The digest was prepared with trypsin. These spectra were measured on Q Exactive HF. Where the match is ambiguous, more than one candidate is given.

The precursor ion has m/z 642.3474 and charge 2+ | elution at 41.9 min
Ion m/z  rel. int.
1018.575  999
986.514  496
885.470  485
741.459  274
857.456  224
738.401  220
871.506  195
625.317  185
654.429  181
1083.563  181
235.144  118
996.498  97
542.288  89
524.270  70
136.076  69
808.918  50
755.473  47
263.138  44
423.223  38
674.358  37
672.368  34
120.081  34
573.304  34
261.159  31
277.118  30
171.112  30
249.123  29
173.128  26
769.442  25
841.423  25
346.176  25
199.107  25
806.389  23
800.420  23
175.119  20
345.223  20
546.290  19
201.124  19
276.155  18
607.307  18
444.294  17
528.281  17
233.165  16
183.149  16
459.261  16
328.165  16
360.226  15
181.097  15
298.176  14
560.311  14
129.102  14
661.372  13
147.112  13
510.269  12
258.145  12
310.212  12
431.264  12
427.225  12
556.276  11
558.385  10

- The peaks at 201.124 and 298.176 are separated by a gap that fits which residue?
  Here the gap is 97.052, a match for proline (P) with its residue mass of 97.053.

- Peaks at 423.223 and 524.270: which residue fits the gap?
  The residue mass of threonine (T) is 101.048, which matches the gap of 101.047.

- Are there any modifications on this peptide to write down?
  None.

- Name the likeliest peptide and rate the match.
  1. LSPTFLTTFEK | 99%

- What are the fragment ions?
    986.514 y8
  885.470 y7
  738.401 y6
  625.317 y5
  1083.563 y9
  542.288 y9++
  524.270 y4
  423.223 y3
  120.081 Imm-F
  261.159 internal-FL
  277.118 internal-FE
  171.112 internal-PT-CO
  249.123 internal-TF
  173.128 a2
  346.176 internal-PTF
  199.107 internal-PT
  546.290 b5
  201.124 b2
  276.155 y2
  607.307 y5-H2O
  528.281 b5-H2O
  233.165 internal-FL-CO
  459.261 internal-PTFL
  328.165 internal-PTF-H2O
  181.097 internal-PT-H2O
  298.176 b3
  129.102 y1-H2O
  147.112 y1
  258.145 y2-H2O

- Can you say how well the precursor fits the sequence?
  The mass error is -0.5 ppm, as the calculated m/z is 642.3477.

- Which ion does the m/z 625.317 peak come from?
  Ion: y5. m/z: 625.317. Corresponds to the last 5 residues (TTFEK), charge 1+.